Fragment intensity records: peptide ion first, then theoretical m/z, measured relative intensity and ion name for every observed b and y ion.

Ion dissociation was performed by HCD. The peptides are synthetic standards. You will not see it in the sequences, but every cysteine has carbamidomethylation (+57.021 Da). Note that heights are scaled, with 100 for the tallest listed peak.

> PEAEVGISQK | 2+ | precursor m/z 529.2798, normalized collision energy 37
147.113 36 y1+
227.103 100 b2+
275.171 18 y2+
298.140 41 b3+
362.203 88 y3+
427.182 34 b4+
475.287 13 y4+
526.251 9 b5+
532.309 55 y5+
583.272 17 b6+
631.377 43 y6+
696.356 4 b7+
760.420 19 y7+
831.457 69 y8+
960.500 44 y9+

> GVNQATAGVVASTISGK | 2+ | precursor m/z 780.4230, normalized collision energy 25
147.113 4 y1+
157.097 4 b2+
204.134 7 y2+
271.140 12 b3+
291.166 20 y3+
399.199 12 b4+
404.250 5 y4+
470.236 29 b5+
505.298 8 y5+
571.283 12 b6+
592.330 17 y6+
642.321 19 b7+
645.357 5 y14++
663.367 28 y7+
699.342 6 b8+
702.378 17 y15++
762.436 48 y8+
798.410 13 b9+
861.504 15 y9+
897.479 7 b10+
918.525 91 y10+
968.516 5 b11+
989.563 56 y11+
1090.610 100 y12+
1161.647 52 y13+
1289.706 8 y14+

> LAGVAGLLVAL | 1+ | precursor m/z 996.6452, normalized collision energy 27
242.150 6 b3+
341.218 15 b4+
412.255 13 b5+
469.277 48 b6+
582.361 100 b7+
695.445 63 b8+
794.513 38 b9+
865.551 51 b10+

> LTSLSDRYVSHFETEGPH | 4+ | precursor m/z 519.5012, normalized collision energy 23
156.077 2 y1+
215.139 12 b2+
253.130 1 y2+
310.151 1 y3+
408.680 1 y7++
439.194 1 y4+
477.209 1 y8++
486.897 1 y12+++
520.725 1 y9++
525.239 1 y13+++
540.241 1 y5+
554.250 4 y14+++
591.945 5 y15+++
620.955 100 y16+++
630.323 1 b11++
640.643 1 b17+++
654.638 59 y17+++
669.284 2 y6+
729.842 1 y12++
816.352 2 y7+
830.871 1 y14++
911.934 1 b16++

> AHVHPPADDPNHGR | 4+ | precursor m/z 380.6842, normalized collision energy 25
175.119 5 y1+
185.103 13 y3++
209.103 29 b2+
232.140 19 y2+
290.651 100 y5++
308.172 33 b3+
326.818 9 y9+++
355.690 5 b7++
359.169 69 y10+++
369.199 28 y3+
445.231 41 b4+
470.717 57 b9++
483.242 20 y4+
489.723 46 y9++
538.249 44 y10++
580.295 13 y5+